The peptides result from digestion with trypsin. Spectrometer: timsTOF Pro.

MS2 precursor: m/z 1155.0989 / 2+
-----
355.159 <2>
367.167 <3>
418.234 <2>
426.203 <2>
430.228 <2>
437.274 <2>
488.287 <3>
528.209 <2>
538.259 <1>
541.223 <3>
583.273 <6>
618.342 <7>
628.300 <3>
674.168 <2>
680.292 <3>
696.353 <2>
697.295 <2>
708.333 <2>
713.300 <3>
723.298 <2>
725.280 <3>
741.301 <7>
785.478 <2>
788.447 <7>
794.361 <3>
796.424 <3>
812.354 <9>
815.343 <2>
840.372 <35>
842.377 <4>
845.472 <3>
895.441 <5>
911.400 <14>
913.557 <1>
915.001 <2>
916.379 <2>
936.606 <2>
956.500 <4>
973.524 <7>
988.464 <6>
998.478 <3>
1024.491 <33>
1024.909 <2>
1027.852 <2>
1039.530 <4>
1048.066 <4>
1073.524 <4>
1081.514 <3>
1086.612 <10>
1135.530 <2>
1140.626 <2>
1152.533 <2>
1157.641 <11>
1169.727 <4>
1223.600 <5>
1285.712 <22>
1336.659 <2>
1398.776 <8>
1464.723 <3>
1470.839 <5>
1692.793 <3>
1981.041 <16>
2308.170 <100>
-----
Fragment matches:
418.234 y4
426.203 b4
541.223 b5
583.273 internal PDEAVA
618.342 y6
723.298 b7-H2O
741.301 b7
788.447 y8
840.372 b8
845.472 y9
911.400 b9
956.500 y10-NH3
973.524 y10
1024.491 b10
1039.530 y22-NH3(2+)
1048.066 y22(2+)
1081.514 b11
1086.612 y11
1135.530 b12-NH3
1140.626 y12-NH3
1152.533 b12
1157.641 y12
1223.600 b13
1285.712 y14
1336.659 b14
1398.776 y15
1464.723 b15
1981.041 y21
Assignment: DVNPDEAVAIGAAIQGAVLSGDVK
Posterior probability: 0.99
Formula: C99H165N27O36 | Error: -3.4 ppm | Explained intensity: 53% | Backbone bonds with an ion: 16 of 23